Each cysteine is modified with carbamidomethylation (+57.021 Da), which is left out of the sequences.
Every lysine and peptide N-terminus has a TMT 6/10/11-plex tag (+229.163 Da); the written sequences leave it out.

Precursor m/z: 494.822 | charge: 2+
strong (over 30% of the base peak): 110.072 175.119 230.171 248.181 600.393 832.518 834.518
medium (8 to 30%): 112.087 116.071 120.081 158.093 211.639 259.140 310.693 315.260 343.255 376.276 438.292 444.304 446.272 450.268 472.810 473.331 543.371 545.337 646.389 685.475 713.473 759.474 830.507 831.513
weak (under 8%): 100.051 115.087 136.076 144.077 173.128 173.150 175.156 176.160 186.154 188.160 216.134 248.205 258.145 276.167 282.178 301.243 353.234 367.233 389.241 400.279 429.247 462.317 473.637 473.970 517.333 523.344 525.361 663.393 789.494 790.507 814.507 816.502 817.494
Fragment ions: 175.119 y1+ +R, 276.167 y2+ +T, 446.272 y4+ +GL, 545.337 y5+ +V, 646.389 y6+ +T, 343.255 b1+ +L, 444.304 b2+ +T, 543.371 b3+ +V, 600.393 b4+ +G, 713.473 b5+ +L, 158.093 y1-NH3+, 259.140 y2-NH3+, 429.247 y4-NH3+, 525.361 b3-H2O+, 315.260 a1+, 258.145 internal TVG, 112.087 immonium R-NH3, 230.171 intact tag
Rank 1: LTVGLTR
Est. probability: 99%
Mods: only the fixed ones
Calculated mass: 987.6280 Da
Backbone bonds with an ion: 6 of 6
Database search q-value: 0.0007
Protein match: Fibronectin (FN1, P02751)
Protein positions: 1029-1035
Residues the ladder does not order: none

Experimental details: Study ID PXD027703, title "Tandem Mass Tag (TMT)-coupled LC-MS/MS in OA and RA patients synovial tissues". The sample was sourced from Homo sapiens. Conditions of this sample: run type: fraction series; material: synovial tissue; mixed groups: rheumatoid arthritis pools and osteoarthritis pools; extract: high pH reversed-phase peptide fraction. Cleavage enzyme: trypsin. Instrument used: Q Exactive. Fragmentation used: HCD.